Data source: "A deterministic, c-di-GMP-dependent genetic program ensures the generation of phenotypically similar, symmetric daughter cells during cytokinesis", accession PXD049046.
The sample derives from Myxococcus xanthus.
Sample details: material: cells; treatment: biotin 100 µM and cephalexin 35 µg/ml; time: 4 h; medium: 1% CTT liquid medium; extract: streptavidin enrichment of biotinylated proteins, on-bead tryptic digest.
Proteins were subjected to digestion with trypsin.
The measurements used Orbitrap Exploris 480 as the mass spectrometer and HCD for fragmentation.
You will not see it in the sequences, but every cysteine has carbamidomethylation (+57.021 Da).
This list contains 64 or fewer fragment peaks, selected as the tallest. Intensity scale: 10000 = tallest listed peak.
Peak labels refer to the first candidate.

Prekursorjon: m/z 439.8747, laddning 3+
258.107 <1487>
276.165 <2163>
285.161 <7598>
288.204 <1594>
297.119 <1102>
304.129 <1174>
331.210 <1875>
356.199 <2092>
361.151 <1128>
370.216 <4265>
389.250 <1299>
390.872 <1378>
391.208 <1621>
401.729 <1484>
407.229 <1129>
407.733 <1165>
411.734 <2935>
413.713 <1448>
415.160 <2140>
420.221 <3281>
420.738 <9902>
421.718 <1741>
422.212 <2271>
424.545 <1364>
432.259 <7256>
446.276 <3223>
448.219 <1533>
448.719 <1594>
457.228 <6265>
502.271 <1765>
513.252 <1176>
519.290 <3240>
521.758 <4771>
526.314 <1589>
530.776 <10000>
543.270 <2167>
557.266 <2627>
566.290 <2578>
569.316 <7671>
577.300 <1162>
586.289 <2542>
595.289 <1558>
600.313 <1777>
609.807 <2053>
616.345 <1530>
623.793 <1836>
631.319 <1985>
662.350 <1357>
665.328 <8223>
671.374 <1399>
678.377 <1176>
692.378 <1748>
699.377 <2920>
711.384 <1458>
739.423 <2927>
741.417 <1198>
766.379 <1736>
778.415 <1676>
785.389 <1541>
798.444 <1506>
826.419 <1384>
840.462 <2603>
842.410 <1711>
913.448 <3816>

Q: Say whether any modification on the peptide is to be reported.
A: No, there is none to report.

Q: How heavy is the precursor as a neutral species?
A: Take the m/z, subtract 1.00728, multiply what remains by 3, and you get 1316.602 Da.

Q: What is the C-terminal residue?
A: R, arginine.

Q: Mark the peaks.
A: b3 = 258.11 | y2 = 288.20 | y6++ = 356.20 | y3 = 389.25 | y7++ = 413.71 | y8-H2O++ = 448.22 | y8-NH3++ = 448.72 | y8++ = 457.23 | y9-H2O++ = 521.76 | y4 = 526.31 | y10++ = 595.29 | y11++ = 623.79 | y6 = 711.38 | y7 = 826.42 | y8 = 913.45

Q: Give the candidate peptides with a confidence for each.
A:
  AGEFSDGQHTLR - 90%
Apparently also in the isolation window: LRGESGVVVSTGR, charge 3, m/z 439.58; its peaks: y4 = 420.22 | y5 = 519.29 | b6 = 600.31 | b7 = 699.38 | b8 = 798.44